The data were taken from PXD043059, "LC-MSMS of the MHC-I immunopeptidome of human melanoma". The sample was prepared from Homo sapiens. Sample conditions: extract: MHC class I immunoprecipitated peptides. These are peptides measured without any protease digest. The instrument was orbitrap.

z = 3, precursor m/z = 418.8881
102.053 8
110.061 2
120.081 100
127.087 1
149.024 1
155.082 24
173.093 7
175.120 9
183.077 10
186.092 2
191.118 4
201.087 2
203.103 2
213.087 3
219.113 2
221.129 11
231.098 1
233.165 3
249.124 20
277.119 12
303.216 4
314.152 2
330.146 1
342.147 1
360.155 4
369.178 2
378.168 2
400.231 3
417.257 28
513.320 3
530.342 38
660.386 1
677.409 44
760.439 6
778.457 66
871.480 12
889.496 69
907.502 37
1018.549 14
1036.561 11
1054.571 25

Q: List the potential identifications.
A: EAFETFINKR
Certainty: confident, 99%

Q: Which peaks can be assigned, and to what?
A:
* 120.081 = imm. F
* 889.496 = y_7-H2O
* 778.457 = y_6
* 677.409 = y_5
* 530.342 = y_4
* 907.502 = y_7
* 417.257 = y_3
* 1054.571 = y_8
* 249.124 = internal TF
* 277.119 = internal FE
* 221.129 = internal TF-CO
* 1036.561 = y_8-H2O
* 183.077 = b_2-H2O
* 175.120 = y_1
* 102.053 = a_1
* 173.093 = a_2
* 303.216 = y_2
* 191.118 = internal AF-CO
* 360.155 = internal FET-H2O
* 400.231 = y_3-NH3
* 213.087 = internal ET-H2O
* 513.320 = y_4-NH3
* 378.168 = internal FET
* 219.113 = internal AF
* 201.087 = b_2
* 203.103 = internal ET-CO
* 231.098 = internal ET
* 330.146 = b_3-H2O
* 660.386 = y_5-NH3

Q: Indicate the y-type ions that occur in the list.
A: y1, y2, y3, y4, y5, y6, y7 and y8.

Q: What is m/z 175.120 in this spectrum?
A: Identity of m/z 175.120: y_1 - the last residue (R), charge 1+.

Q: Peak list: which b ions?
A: b2.